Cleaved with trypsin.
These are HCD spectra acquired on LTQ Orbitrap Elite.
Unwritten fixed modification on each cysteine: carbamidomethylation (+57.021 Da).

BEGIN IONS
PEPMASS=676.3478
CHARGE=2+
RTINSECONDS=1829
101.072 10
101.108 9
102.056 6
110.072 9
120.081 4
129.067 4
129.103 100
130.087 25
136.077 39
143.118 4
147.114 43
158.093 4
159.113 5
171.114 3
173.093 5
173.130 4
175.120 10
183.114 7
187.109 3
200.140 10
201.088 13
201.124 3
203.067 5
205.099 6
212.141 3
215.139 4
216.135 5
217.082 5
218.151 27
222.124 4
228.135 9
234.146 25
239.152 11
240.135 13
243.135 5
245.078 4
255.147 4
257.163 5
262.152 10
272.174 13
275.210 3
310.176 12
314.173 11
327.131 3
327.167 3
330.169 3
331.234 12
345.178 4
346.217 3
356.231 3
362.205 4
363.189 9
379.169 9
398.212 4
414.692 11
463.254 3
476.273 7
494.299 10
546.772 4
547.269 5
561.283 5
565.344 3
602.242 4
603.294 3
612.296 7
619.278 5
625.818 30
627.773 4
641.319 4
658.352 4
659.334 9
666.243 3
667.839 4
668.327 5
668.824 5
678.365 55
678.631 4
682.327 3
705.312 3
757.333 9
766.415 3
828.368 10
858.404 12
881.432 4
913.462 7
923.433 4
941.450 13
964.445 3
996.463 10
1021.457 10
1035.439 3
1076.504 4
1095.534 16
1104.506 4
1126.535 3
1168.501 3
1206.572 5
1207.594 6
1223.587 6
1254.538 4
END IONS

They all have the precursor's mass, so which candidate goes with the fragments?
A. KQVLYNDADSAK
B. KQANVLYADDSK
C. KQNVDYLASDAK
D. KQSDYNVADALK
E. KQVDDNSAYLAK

It's E: KQVDDNSAYLAK. Ion types: b and y; matched: 9 for A, 7 for B, 7 for C, 8 for D and 16 for E.

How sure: 99%
Ions assigned: 129.103 [y1-H2O] | 147.114 [y1] | 136.077 [imm(Y)] | 218.151 [y2] | 130.087 [y1-NH3] | 1095.534 [y10] | 240.135 [b2-NH3] | 331.234 [y3] | 858.404 [b8] | 239.152 [b2-H2O] | 494.299 [y4] | 1021.457 [b9] | 200.140 [y2-H2O] | 996.463 [y9] | 101.072 [imm(Q)] | 101.108 [a1] | 612.296 [y11²⁺] | 1223.587 [y11] | 257.163 [b2] | 1206.572 [y11-NH3] | 667.839 [prec-NH3²⁺] | 881.432 [y8] | 766.415 [y7] | 201.124 [y2-NH3] | 356.231 [b3] | 682.327 [b6-H2O] | 603.294 [b11²⁺] | 565.344 [y5]